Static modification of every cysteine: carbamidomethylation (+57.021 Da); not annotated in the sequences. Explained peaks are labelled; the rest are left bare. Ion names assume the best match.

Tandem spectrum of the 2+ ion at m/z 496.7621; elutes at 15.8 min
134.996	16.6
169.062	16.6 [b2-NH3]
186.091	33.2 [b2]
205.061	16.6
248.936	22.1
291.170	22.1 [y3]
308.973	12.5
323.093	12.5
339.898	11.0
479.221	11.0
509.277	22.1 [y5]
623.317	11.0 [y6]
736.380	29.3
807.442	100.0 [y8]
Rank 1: GQAINFASGK [very likely]
PTMs: none
Formula: C43H69N13O14
Bond coverage: 4 of 9
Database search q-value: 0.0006
Order not shown by the fragments: G1-Q2, A3-I4, F6-A7, S8-K10

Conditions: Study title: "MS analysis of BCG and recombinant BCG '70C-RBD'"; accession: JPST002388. Recorded for this sample: organism: Mycobacterium bovis BCG; medium: Sauton medium; extract: SDS-PAGE gel band, in-gel trypsin digest. For digestion, trypsin was used. Analysis was carried out on TripleTOF 5600.